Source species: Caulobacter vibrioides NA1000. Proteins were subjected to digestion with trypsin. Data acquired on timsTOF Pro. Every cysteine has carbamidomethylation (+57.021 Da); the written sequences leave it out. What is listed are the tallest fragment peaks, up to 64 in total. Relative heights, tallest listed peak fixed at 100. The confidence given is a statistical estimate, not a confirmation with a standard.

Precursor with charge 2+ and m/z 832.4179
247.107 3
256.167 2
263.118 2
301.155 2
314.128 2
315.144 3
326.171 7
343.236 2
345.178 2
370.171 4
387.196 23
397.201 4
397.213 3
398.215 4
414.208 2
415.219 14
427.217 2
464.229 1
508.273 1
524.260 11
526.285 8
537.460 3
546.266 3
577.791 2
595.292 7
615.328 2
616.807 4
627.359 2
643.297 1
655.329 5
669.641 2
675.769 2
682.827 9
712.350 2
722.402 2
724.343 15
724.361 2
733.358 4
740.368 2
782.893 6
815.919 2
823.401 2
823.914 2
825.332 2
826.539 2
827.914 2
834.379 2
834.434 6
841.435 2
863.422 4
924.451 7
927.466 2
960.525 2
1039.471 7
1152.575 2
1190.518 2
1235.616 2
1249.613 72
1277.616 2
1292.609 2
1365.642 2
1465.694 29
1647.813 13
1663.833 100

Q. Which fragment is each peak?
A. y3 387.20 | y4 524.26 | y5 595.29 | y6 724.34 | y7 823.40 | y8 924.45 | y9 1039.47 | y10 1152.58 | y11 1249.61 | y12^2 682.83 | y13 1465.69 | y13^2 733.36 | y14^2 782.89 | b4 415.22 | b8 841.44 | b12 1277.62 | y3-NH3 370.17 | y11-NH3^2 616.81 | b4-H2O 397.21 | precursor-NH3^2 823.91 | precursor 1663.83 | int(DPI) 326.17 | int(TDPI) 427.22 | int(PIDTV) 526.29 | int(PIDTVE) 655.33

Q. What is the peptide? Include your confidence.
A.
1) VVTDPIDTVEAHPDR (almost certain, 99%)

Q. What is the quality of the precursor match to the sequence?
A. The theoretical value, m/z 832.4179, yields a relative error of 0.0 ppm.